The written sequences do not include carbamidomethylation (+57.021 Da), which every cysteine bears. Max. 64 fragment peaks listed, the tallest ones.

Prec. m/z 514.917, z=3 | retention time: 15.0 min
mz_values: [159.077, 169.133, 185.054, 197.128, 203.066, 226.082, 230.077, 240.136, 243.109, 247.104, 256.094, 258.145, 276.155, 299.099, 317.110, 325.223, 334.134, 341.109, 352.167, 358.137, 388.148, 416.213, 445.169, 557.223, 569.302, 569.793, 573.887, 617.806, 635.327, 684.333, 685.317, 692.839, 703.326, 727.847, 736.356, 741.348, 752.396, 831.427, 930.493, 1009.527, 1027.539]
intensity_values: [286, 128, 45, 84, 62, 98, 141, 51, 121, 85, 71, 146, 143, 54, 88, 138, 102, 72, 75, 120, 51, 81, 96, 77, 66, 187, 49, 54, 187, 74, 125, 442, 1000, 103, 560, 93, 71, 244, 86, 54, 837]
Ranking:
#1 ASDNQPVKPSNEEK: very strong, 99%
Elemental formula: C63H103N19O26
Intensity explained: 90%
Protein: Nuclear migration protein nudC (RvY_01499-1, A0A1D1UHE8)
What each peak is:
  159.077 b2
  169.133 int. PV-CO
  185.054 int. SD-H2O
  197.128 int. PV
  203.066 int. SD
  230.077 int. DN
  243.109 int. NQ
  256.094 b3-H2O
  258.145 y2-H2O
  276.155 y2
  299.099 int. SDN-H2O
  317.110 int. SDN
  325.223 int. PVK
  352.167 y6^2
  358.137 int. DNQ
  388.148 b4
  416.213 y7^2
  445.169 int. SDNQ
  557.223 int. PSNEE
  569.302 y10-H2O^2
  569.793 y10-NH3^2
  635.327 y11^2
  684.333 y12-NH3^2
  685.317 y6-H2O
  692.839 y12^2
  703.326 y6
  727.847 y13-NH3^2
  736.356 y13^2
  831.427 y7
  930.493 y8
  1009.527 y9-H2O
  1027.539 y9

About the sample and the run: Species in the dataset: Ramazzottius varieornatus and Hypsibius exemplaris. The sample: material: storage cells; treatment: starved 48 h. Protease for the digest: trypsin. Tandem mass spectra were obtained on Orbitrap Exploris 480 by means of HCD fragmentation.